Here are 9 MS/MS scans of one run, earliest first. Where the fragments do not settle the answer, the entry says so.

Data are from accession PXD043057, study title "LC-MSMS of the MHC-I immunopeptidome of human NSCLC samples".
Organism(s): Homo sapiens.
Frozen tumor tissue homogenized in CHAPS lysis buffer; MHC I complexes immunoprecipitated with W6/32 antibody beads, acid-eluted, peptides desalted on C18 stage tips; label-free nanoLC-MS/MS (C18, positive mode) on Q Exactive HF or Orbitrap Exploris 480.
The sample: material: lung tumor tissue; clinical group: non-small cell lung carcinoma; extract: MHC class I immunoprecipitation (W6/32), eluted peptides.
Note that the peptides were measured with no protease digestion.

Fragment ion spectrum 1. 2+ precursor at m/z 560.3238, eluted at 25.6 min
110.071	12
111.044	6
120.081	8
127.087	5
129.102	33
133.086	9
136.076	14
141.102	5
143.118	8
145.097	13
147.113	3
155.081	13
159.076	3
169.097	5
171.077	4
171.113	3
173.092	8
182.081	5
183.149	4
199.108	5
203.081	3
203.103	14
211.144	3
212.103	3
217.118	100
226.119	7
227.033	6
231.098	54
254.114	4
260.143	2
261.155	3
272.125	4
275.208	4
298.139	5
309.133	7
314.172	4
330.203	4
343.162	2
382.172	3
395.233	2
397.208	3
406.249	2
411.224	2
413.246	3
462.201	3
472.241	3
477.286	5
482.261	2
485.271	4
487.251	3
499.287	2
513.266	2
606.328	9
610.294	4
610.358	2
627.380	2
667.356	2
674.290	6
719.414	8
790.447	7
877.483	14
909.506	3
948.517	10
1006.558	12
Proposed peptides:
- LPAEVKAKTY (80%)
Fragment annotation:
110.071	12	n/a
111.044	6	n/a
120.081	8	n/a
127.087	5	n/a
129.102	33	n/a
133.086	9	n/a
136.076	14	Imm-Y
141.102	5	n/a
143.118	8	n/a
145.097	13	n/a
147.113	3	n/a
155.081	13	n/a
159.076	3	n/a
169.097	5	n/a
171.077	4	n/a
171.113	3	n/a
173.092	8	n/a
182.081	5	y1
183.149	4	a2
199.108	5	n/a
203.081	3	n/a
203.103	14	n/a
211.144	3	b2
212.103	3	n/a
217.118	100	n/a
226.119	7	n/a
227.033	6	n/a
231.098	54	n/a
254.114	4	n/a
260.143	2	n/a
261.155	3	n/a
272.125	4	n/a
275.208	4	n/a
298.139	5	n/a
309.133	7	n/a
314.172	4	n/a
330.203	4	n/a
343.162	2	n/a
382.172	3	n/a
395.233	2	n/a
397.208	3	n/a
406.249	2	n/a
411.224	2	b4
413.246	3	n/a
462.201	3	n/a
472.241	3	n/a
477.286	5	n/a
482.261	2	y4
485.271	4	n/a
487.251	3	n/a
499.287	2	n/a
513.266	2	n/a
606.328	9	n/a
610.294	4	n/a
610.358	2	y5
627.380	2	n/a
667.356	2	n/a
674.290	6	n/a
719.414	8	n/a
790.447	7	n/a
877.483	14	n/a
909.506	3	y8
948.517	10	n/a
1006.558	12	y9
Probably mixed in: ATASAIEAMKK, 2+, precursor 560.81. Ions: y1 147.113, b2 173.092, y2 275.208, y3 406.249, y4 477.286, y5 606.328, y6 719.414, y7 790.447, y8 877.483, y9 948.517

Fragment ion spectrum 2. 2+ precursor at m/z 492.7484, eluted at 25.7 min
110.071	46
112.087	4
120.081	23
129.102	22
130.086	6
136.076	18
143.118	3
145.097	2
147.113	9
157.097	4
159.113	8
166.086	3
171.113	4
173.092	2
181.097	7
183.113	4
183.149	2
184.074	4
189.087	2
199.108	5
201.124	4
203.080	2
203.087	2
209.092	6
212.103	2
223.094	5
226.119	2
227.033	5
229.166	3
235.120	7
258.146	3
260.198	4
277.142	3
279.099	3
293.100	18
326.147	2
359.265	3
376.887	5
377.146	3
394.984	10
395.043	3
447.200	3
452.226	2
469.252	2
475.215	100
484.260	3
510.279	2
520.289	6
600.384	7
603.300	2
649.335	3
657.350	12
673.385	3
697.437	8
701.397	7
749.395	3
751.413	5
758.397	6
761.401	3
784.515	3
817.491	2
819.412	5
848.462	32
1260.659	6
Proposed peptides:
- EPTHRPTF (90%)
Fragment annotation:
110.071	46	Imm-H
112.087	4	Imm-R-17
120.081	23	Imm-F
129.102	22	n/a
130.086	6	n/a
136.076	18	n/a
143.118	3	n/a
145.097	2	n/a
147.113	9	n/a
157.097	4	n/a
159.113	8	n/a
166.086	3	y1
171.113	4	n/a
173.092	2	n/a
181.097	7	n/a
183.113	4	n/a
183.149	2	n/a
184.074	4	n/a
189.087	2	n/a
199.108	5	a2
201.124	4	n/a
203.080	2	n/a
203.087	2	n/a
209.092	6	b2-18
212.103	2	n/a
223.094	5	n/a
226.119	2	n/a
227.033	5	n/a
229.166	3	n/a
235.120	7	n/a
258.146	3	n/a
260.198	4	n/a
277.142	3	n/a
279.099	3	n/a
293.100	18	n/a
326.147	2	n/a
359.265	3	n/a
376.887	5	n/a
377.146	3	n/a
394.984	10	n/a
395.043	3	n/a
447.200	3	b4-18
452.226	2	n/a
469.252	2	n/a
475.215	100	n/a
484.260	3	n/a
510.279	2	n/a
520.289	6	y4
600.384	7	n/a
603.300	2	b5-18
649.335	3	n/a
657.350	12	y5
673.385	3	n/a
697.437	8	n/a
701.397	7	n/a
749.395	3	n/a
751.413	5	n/a
758.397	6	y6
761.401	3	n/a
784.515	3	n/a
817.491	2	n/a
819.412	5	b7
848.462	32	n/a
1260.659	6	n/a

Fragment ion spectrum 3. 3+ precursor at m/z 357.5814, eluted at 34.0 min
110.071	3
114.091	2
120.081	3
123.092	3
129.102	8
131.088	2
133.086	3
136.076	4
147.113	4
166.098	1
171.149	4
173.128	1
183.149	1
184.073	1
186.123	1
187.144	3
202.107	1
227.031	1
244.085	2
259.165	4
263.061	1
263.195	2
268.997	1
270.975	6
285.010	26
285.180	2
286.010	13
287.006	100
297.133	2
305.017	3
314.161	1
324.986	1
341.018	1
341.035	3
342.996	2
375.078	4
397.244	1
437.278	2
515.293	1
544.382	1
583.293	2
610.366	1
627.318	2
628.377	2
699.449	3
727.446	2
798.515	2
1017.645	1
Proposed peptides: unidentified

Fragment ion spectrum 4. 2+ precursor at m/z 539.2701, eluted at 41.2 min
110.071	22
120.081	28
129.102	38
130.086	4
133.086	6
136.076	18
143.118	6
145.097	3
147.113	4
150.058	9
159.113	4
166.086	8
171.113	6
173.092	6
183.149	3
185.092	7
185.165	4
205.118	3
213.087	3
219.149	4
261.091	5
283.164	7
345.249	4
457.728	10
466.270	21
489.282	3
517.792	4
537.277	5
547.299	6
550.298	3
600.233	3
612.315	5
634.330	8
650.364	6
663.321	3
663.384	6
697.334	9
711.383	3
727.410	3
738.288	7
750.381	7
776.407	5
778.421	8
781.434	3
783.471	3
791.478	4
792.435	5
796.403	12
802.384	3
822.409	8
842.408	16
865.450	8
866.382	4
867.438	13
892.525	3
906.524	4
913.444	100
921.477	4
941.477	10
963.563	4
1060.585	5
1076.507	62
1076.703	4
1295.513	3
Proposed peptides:
- DPSQITRNF (85%)
Fragment annotation:
110.071	22	n/a
120.081	28	Imm-F
129.102	38	n/a
130.086	4	n/a
133.086	6	n/a
136.076	18	n/a
143.118	6	n/a
145.097	3	n/a
147.113	4	n/a
150.058	9	n/a
159.113	4	n/a
166.086	8	y1
171.113	6	n/a
173.092	6	n/a
183.149	3	n/a
185.092	7	a2
185.165	4	n/a
205.118	3	n/a
213.087	3	b2
219.149	4	n/a
261.091	5	n/a
283.164	7	n/a
345.249	4	n/a
457.728	10	n/a
466.270	21	n/a
489.282	3	n/a
517.792	4	n/a
537.277	5	y4
547.299	6	n/a
550.298	3	n/a
600.233	3	n/a
612.315	5	n/a
634.330	8	n/a
650.364	6	y5
663.321	3	n/a
663.384	6	n/a
697.334	9	n/a
711.383	3	n/a
727.410	3	n/a
738.288	7	n/a
750.381	7	n/a
776.407	5	n/a
778.421	8	y6
781.434	3	n/a
783.471	3	n/a
791.478	4	n/a
792.435	5	n/a
796.403	12	n/a
802.384	3	n/a
822.409	8	n/a
842.408	16	n/a
865.450	8	y7
866.382	4	n/a
867.438	13	n/a
892.525	3	n/a
906.524	4	n/a
913.444	100	n/a
921.477	4	n/a
941.477	10	n/a
963.563	4	n/a
1060.585	5	n/a
1076.507	62	n/a
1076.703	4	n/a
1295.513	3	n/a

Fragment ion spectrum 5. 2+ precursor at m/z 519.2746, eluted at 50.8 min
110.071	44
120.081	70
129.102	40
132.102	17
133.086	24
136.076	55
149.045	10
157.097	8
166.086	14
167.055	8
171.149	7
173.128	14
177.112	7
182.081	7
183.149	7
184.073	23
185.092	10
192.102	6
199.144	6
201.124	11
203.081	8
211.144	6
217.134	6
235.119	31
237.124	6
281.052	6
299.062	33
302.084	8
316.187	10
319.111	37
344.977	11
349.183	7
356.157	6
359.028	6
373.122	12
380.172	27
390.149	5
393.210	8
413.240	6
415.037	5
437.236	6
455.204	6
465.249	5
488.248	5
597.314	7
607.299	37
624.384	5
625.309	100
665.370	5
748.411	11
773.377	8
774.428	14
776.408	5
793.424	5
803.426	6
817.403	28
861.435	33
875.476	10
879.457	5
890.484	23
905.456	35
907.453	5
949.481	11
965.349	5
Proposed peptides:
- HPYGLGPPSL (90%)
Fragment annotation:
110.071	44	Imm-H
120.081	70	n/a
129.102	40	n/a
132.102	17	y1
133.086	24	n/a
136.076	55	Imm-Y
149.045	10	n/a
157.097	8	n/a
166.086	14	n/a
167.055	8	n/a
171.149	7	n/a
173.128	14	n/a
177.112	7	n/a
182.081	7	n/a
183.149	7	n/a
184.073	23	n/a
185.092	10	n/a
192.102	6	n/a
199.144	6	n/a
201.124	11	y2-18
203.081	8	n/a
211.144	6	n/a
217.134	6	n/a
235.119	31	b2
237.124	6	n/a
281.052	6	n/a
299.062	33	n/a
302.084	8	n/a
316.187	10	y3
319.111	37	n/a
344.977	11	n/a
349.183	7	n/a
356.157	6	n/a
359.028	6	n/a
373.122	12	n/a
380.172	27	b3-18
390.149	5	n/a
393.210	8	n/a
413.240	6	y4
415.037	5	n/a
437.236	6	n/a
455.204	6	b4
465.249	5	n/a
488.248	5	int(PYGLG)
597.314	7	a6
607.299	37	b6-18
624.384	5	n/a
625.309	100	b6
665.370	5	n/a
748.411	11	n/a
773.377	8	n/a
774.428	14	n/a
776.408	5	n/a
793.424	5	n/a
803.426	6	y8
817.403	28	n/a
861.435	33	n/a
875.476	10	n/a
879.457	5	n/a
890.484	23	n/a
905.456	35	n/a
907.453	5	n/a
949.481	11	n/a
965.349	5	n/a

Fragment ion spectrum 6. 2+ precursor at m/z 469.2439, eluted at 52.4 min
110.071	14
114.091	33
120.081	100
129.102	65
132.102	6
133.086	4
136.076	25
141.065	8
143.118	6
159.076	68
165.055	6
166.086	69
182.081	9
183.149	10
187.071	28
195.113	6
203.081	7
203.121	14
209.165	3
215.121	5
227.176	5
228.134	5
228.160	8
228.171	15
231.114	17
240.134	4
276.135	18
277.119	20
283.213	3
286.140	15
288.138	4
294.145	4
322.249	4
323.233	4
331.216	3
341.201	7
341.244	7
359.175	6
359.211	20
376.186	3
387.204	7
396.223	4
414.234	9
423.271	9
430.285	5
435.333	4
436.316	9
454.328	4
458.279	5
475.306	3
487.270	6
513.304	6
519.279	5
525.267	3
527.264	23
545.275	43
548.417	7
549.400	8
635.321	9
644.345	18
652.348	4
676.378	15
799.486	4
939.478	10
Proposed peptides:
- DAVKMVQF (95%)
Fragment annotation:
110.071	14	n/a
114.091	33	n/a
120.081	100	Imm-F
129.102	65	n/a
132.102	6	n/a
133.086	4	n/a
136.076	25	n/a
141.065	8	n/a
143.118	6	n/a
159.076	68	a2
165.055	6	n/a
166.086	69	y1
182.081	9	n/a
183.149	10	n/a
187.071	28	b2
195.113	6	n/a
203.081	7	n/a
203.121	14	int(MV-28)
209.165	3	n/a
215.121	5	n/a
227.176	5	n/a
228.134	5	int(VQ)
228.160	8	n/a
228.171	15	int(VK)
231.114	17	int(MV)
240.134	4	n/a
276.135	18	y2-18
277.119	20	y2-17
283.213	3	n/a
286.140	15	b3
288.138	4	n/a
294.145	4	y2
322.249	4	n/a
323.233	4	n/a
331.216	3	n/a
341.201	7	n/a
341.244	7	n/a
359.175	6	int(MVQ)
359.211	20	int(VKM)
376.186	3	y3-17
387.204	7	n/a
396.223	4	b4-18
414.234	9	b4
423.271	9	n/a
430.285	5	n/a
435.333	4	n/a
436.316	9	n/a
454.328	4	n/a
458.279	5	int(VKMV)
475.306	3	n/a
487.270	6	int(KMVQ)
513.304	6	n/a
519.279	5	n/a
525.267	3	n/a
527.264	23	b5-18
545.275	43	b5
548.417	7	n/a
549.400	8	n/a
635.321	9	y5-17
644.345	18	b6
652.348	4	y5
676.378	15	n/a
799.486	4	n/a
939.478	10	n/a

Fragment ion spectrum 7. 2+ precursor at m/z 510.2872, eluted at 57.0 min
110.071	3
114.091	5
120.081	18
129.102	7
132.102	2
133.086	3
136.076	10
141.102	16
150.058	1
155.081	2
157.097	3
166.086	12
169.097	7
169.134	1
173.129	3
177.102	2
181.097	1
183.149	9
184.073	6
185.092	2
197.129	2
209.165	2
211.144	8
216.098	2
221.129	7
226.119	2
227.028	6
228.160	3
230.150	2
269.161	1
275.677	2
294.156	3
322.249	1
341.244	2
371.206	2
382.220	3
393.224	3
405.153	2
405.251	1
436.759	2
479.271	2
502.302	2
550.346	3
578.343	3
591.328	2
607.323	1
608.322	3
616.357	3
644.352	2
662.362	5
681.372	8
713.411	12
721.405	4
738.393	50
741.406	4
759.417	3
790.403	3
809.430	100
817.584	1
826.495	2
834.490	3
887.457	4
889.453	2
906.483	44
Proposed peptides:
- LPAGPRVYF (95%)
Fragment annotation:
110.071	3	n/a
114.091	5	n/a
120.081	18	Imm-F
129.102	7	n/a
132.102	2	n/a
133.086	3	n/a
136.076	10	Imm-Y
141.102	16	int(PA-28)
150.058	1	n/a
155.081	2	int(GP)
157.097	3	n/a
166.086	12	y1
169.097	7	int(PA)
169.134	1	n/a
173.129	3	n/a
177.102	2	n/a
181.097	1	n/a
183.149	9	a2
184.073	6	n/a
185.092	2	n/a
197.129	2	n/a
209.165	2	n/a
211.144	8	b2
216.098	2	n/a
221.129	7	n/a
226.119	2	int(PAG)
227.028	6	n/a
228.160	3	n/a
230.150	2	n/a
269.161	1	n/a
275.677	2	n/a
294.156	3	n/a
322.249	1	n/a
341.244	2	n/a
371.206	2	n/a
382.220	3	int(AGPR)
393.224	3	n/a
405.153	2	n/a
405.251	1	n/a
436.759	2	n/a
479.271	2	int(PAGPR)
502.302	2	n/a
550.346	3	n/a
578.343	3	int(PAGPRV)
591.328	2	n/a
607.323	1	n/a
608.322	3	n/a
616.357	3	n/a
644.352	2	n/a
662.362	5	n/a
681.372	8	y5
713.411	12	n/a
721.405	4	n/a
738.393	50	y6
741.406	4	n/a
759.417	3	n/a
790.403	3	n/a
809.430	100	y7
817.584	1	n/a
826.495	2	n/a
834.490	3	n/a
887.457	4	n/a
889.453	2	y8-17
906.483	44	y8

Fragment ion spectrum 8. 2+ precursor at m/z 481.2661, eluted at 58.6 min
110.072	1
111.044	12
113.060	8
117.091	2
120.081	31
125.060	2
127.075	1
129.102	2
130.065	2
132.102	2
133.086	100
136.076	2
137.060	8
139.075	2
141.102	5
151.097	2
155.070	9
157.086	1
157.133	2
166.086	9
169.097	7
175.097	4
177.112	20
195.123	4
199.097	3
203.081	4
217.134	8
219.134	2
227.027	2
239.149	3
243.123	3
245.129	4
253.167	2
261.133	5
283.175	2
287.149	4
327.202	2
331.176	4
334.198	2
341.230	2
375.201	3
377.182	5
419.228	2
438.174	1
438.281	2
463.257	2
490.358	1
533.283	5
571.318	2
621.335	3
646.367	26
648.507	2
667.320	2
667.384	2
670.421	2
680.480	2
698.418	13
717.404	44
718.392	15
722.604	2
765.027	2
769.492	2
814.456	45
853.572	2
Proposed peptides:
- FPALRPGGF (98%)
Fragment annotation:
110.072	1	n/a
111.044	12	n/a
113.060	8	n/a
117.091	2	n/a
120.081	31	Imm-F
125.060	2	n/a
127.075	1	n/a
129.102	2	n/a
130.065	2	n/a
132.102	2	n/a
133.086	100	n/a
136.076	2	n/a
137.060	8	n/a
139.075	2	n/a
141.102	5	n/a
151.097	2	n/a
155.070	9	n/a
157.086	1	n/a
157.133	2	n/a
166.086	9	y1
169.097	7	n/a
175.097	4	n/a
177.112	20	n/a
195.123	4	n/a
199.097	3	n/a
203.081	4	n/a
217.134	8	a2
219.134	2	n/a
227.027	2	n/a
239.149	3	n/a
243.123	3	n/a
245.129	4	b2
253.167	2	n/a
261.133	5	n/a
283.175	2	n/a
287.149	4	n/a
327.202	2	n/a
331.176	4	n/a
334.198	2	n/a
341.230	2	int(ALR)
375.201	3	n/a
377.182	5	y4
419.228	2	n/a
438.174	1	n/a
438.281	2	int(PALR)
463.257	2	n/a
490.358	1	n/a
533.283	5	y5
571.318	2	n/a
621.335	3	n/a
646.367	26	y6
648.507	2	n/a
667.320	2	n/a
667.384	2	n/a
670.421	2	n/a
680.480	2	n/a
698.418	13	n/a
717.404	44	y7
718.392	15	n/a
722.604	2	n/a
765.027	2	n/a
769.492	2	n/a
814.456	45	y8
853.572	2	n/a

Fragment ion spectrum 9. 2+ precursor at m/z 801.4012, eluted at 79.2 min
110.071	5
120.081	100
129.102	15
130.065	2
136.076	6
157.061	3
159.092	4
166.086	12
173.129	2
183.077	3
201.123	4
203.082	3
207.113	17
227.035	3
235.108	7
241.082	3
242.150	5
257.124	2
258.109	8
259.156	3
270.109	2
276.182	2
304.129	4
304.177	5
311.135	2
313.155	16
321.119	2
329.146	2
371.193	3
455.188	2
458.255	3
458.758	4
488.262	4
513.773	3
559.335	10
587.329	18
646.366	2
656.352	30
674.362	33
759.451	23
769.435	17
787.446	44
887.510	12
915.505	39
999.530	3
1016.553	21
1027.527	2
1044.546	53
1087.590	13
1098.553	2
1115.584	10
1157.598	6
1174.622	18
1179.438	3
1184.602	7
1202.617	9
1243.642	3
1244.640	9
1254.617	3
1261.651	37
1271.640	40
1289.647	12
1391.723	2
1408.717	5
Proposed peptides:
- RFPSVSLQEASSFF (99%)
Fragment annotation:
110.071	5	n/a
120.081	100	Imm-F
129.102	15	n/a
130.065	2	n/a
136.076	6	n/a
157.061	3	n/a
159.092	4	n/a
166.086	12	y1
173.129	2	int(SL-28)
183.077	3	n/a
201.123	4	int(SL)
203.082	3	n/a
207.113	17	int(SF-28)
227.035	3	n/a
235.108	7	int(SF)
241.082	3	n/a
242.150	5	int(LQ)
257.124	2	n/a
258.109	8	int(QE)
259.156	3	n/a
270.109	2	n/a
276.182	2	a2
304.129	4	n/a
304.177	5	b2
311.135	2	int(QEA-18)
313.155	16	y2
321.119	2	n/a
329.146	2	int(QEA)
371.193	3	int(LQE)
455.188	2	n/a
458.255	3	b8^2
458.758	4	n/a
488.262	4	b4
513.773	3	b9-18^2
559.335	10	a5
587.329	18	b5
646.366	2	a6
656.352	30	b6-18
674.362	33	b6
759.451	23	a7
769.435	17	b7-18
787.446	44	b7
887.510	12	a8
915.505	39	b8
999.530	3	n/a
1016.553	21	a9
1027.527	2	b9-17
1044.546	53	b9
1087.590	13	a10
1098.553	2	b10-17
1115.584	10	b10
1157.598	6	n/a
1174.622	18	a11
1179.438	3	n/a
1184.602	7	b11-18
1202.617	9	b11
1243.642	3	n/a
1244.640	9	n/a
1254.617	3	n/a
1261.651	37	a12
1271.640	40	b12-18
1289.647	12	b12
1391.723	2	n/a
1408.717	5	n/a